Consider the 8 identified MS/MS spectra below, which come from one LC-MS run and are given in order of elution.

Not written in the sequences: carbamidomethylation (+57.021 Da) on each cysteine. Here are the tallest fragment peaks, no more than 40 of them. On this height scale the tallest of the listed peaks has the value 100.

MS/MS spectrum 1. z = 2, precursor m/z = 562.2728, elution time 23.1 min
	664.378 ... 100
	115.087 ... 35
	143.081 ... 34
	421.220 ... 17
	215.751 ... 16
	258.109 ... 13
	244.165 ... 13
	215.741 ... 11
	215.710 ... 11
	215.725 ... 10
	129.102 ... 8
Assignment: AADSDPSVHPK (0.90)
Ions assigned:
mz,ion
664.38,y6
115.09,a2
143.08,b2
421.22,int. PSVH
258.11,b3
244.17,y2
129.10,y1-H2O

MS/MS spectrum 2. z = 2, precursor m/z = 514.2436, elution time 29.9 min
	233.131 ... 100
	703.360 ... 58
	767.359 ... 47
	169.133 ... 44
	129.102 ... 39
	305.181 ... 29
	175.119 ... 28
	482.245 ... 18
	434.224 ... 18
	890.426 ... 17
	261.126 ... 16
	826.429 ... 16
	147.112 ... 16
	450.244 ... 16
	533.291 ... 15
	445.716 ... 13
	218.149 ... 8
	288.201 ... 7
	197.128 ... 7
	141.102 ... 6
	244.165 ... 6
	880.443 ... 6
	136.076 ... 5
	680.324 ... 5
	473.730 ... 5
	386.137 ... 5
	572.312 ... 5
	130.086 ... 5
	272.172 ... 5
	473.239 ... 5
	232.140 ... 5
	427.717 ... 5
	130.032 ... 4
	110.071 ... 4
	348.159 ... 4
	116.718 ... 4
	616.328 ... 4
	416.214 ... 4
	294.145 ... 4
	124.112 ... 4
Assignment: M(ox)ISM(ox)VESAK (0.99)
Ions assigned:
mz,ion
233.13,a2
703.36,y7-CH4SO
767.36,y7
129.10,y1-H2O
305.18,y3
482.25,parent-CH4SO++
434.22,y4
261.13,b2
147.11,y1
533.29,y5
218.15,y2
197.13,b2-CH4SO
880.44,y8
680.32,y6
130.09,y1-NH3
348.16,b3
616.33,y6-CH4SO
416.21,y4-H2O

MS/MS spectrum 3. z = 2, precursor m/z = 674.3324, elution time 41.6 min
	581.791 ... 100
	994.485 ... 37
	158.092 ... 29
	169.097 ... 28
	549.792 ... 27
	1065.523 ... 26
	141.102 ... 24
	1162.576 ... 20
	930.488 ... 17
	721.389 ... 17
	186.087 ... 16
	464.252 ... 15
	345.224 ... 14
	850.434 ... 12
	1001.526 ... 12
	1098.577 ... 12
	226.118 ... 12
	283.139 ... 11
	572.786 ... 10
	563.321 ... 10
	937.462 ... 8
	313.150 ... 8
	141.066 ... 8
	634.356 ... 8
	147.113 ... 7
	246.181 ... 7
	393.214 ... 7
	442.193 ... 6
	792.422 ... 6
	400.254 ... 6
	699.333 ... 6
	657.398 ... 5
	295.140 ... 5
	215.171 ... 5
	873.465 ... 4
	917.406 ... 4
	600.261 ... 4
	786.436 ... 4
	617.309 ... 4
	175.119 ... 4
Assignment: NAPAGSESAVAM(ox)VK (0.99)
Ions assigned:
mz,ion
581.79,y12++
994.49,y10
158.09,a2
169.10,int. AP
549.79,y12-CH4SO++
1065.52,y11
141.10,int. AP-CO
1162.58,y12
930.49,y10-CH4SO
721.39,y7
186.09,b2
464.25,y4
850.43,y8
1001.53,y11-CH4SO
1098.58,y12-CH4SO
226.12,int. PAG
283.14,b3
572.79,y12-H2O++
563.32,y5
937.46,y9
313.15,int. PAGS
634.36,y6
147.11,y1
246.18,y2
393.21,y3
442.19,int. PAGSE
400.25,y4-CH4SO
873.47,y9-CH4SO
786.44,y8-CH4SO
617.31,y13++

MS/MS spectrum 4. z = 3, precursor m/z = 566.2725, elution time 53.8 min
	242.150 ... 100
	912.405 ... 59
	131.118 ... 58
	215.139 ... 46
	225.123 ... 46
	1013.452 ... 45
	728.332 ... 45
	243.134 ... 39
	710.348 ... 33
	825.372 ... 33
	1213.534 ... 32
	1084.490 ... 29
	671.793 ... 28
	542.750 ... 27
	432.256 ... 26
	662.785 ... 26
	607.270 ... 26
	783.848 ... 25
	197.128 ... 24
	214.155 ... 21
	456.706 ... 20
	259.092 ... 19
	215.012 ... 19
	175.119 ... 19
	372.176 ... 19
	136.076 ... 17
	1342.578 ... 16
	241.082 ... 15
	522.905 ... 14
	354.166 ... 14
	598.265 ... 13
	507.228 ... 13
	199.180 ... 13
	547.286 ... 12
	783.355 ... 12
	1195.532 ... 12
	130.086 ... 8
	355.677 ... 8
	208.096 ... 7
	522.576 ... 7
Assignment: LQIEEATSDYDREK (0.99)
Ions assigned:
mz,ion
242.15,b2
912.41,y7
215.14,int. IE-CO
225.12,b2-NH3
1013.45,y8
728.33,y12++
243.13,int. IE
710.35,y5
825.37,y6
1213.53,y10
1084.49,y9
671.79,y11++
542.75,y9++
432.26,y3
662.79,y11-H2O++
607.27,y10++
783.85,y13-NH3++
214.16,a2
456.71,y7++
259.09,int. EE
372.18,int. IEE
136.08,Imm-Y
1342.58,y11
241.08,int. EE-H2O
354.17,int. IEE-H2O
598.27,y10-H2O++
507.23,y8++
547.29,y4
783.36,y13-H2O++
1195.53,y10-H2O
130.09,y1-NH3
355.68,y5++

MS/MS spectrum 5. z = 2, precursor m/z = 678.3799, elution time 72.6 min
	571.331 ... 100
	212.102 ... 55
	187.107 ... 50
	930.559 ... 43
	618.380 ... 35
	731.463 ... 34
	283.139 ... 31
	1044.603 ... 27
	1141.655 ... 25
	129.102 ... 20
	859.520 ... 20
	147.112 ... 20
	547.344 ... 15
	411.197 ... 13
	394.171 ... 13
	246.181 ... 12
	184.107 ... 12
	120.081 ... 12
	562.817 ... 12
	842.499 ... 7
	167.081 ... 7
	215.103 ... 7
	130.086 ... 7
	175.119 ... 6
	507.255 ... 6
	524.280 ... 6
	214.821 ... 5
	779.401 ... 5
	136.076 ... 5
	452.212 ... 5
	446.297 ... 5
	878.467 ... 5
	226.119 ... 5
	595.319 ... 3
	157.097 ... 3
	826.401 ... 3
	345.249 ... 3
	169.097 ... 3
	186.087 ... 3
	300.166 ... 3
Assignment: DVPNAQLATTVVK (0.99)
Ions assigned:
mz,ion
571.33,y11++
212.10,int. PN
187.11,a2
930.56,y9
618.38,y6
731.46,y7
283.14,int. PNA
1044.60,y10
1141.66,y11
129.10,y1-H2O
859.52,y8
147.11,y1
547.34,y5
411.20,int. PNAQ
246.18,y2
184.11,int. PN-CO
562.82,y11-NH3++
842.50,y8-NH3
215.10,b2
130.09,y1-NH3
524.28,int. PNAQL
446.30,y4
595.32,int. PNAQLA
345.25,y3
186.09,int. NA

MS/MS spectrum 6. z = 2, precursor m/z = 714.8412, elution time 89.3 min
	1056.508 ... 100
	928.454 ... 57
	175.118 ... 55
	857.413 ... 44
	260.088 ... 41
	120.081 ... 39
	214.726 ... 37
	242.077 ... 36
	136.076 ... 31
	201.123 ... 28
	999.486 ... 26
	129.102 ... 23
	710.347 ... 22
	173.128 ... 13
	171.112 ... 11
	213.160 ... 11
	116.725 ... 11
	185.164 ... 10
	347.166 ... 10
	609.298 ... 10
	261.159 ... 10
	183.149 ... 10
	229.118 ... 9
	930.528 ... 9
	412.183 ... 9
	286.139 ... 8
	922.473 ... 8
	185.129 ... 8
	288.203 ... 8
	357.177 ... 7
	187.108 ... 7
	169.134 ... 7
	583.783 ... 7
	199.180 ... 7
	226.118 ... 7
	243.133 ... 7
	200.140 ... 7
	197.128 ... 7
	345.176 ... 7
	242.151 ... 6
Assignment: GSDLGAAFTYVGDR (0.99)
Ions assigned:
mz,ion
1056.51,y10
928.45,y8
175.12,y1
857.41,y7
260.09,b3
120.08,Imm-F
242.08,b3-H2O
136.08,Imm-Y
201.12,int. DL-CO
999.49,y9
710.35,y6
171.11,int. LG
347.17,y3
609.30,y5
229.12,int. DL
412.18,b5-H2O
286.14,int. DLG
357.18,int. DLGA
242.15,int. LGA

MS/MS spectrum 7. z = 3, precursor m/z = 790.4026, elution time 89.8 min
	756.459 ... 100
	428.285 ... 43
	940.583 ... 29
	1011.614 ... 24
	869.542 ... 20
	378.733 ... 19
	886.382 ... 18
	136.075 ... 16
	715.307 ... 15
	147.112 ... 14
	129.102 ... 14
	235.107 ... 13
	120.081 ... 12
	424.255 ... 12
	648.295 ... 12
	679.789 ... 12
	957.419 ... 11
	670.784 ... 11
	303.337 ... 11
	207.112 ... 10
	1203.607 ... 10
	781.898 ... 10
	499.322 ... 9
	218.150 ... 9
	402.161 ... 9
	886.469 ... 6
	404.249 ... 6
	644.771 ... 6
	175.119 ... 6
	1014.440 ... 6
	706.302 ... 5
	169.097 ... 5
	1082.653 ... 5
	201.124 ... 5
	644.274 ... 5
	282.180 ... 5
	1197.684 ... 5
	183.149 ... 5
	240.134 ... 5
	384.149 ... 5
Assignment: GGGRPDM(ox)AQAGGTDAAALPAALASVK (0.90)
Ions assigned:
mz,ion
756.46,y8
940.58,y10
1011.61,y11
869.54,y9
378.73,y8++
886.38,b9
715.31,b16++
147.11,y1
129.10,y1-H2O
424.26,int. PAALA
679.79,b15++
957.42,b10
670.78,b15-H2O++
499.32,y5-H2O
404.25,y4
644.77,b14++ iso1
1014.44,b11
706.30,b16-H2O++
169.10,int. PA
1082.65,y12
644.27,b14++
282.18,int. ALP
1197.68,y13
240.13,int. PAA

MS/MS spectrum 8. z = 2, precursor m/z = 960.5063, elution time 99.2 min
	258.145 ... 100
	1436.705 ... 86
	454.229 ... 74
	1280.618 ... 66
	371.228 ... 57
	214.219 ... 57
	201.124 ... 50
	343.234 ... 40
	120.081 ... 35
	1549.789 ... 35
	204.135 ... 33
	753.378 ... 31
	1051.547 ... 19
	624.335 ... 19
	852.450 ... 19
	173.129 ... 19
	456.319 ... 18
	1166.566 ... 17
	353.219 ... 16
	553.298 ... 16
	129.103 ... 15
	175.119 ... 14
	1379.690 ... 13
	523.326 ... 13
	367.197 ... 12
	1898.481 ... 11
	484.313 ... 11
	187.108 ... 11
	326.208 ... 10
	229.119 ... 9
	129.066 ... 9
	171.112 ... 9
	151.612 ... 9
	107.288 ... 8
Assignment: SLGLLGVNDAQVEAVSYGK (0.99)
Ions assigned:
mz,ion
258.15,b3
1436.71,y14
454.23,y4
1280.62,y12
371.23,b4
201.12,b2
343.23,a4
1549.79,y15
204.14,y2
753.38,y7
1051.55,y10
624.34,y6
852.45,y8
173.13,a2
456.32,a5
1166.57,y11
353.22,b4-H2O
553.30,y5
129.10,y1-H2O
1379.69,y13
523.33,b6-H2O
367.20,y3
484.31,b5
187.11,y2-NH3
229.12,int. VE
171.11,int. LG

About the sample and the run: Digest: trypsin. For these measurements the instrument was Q Exactive HF.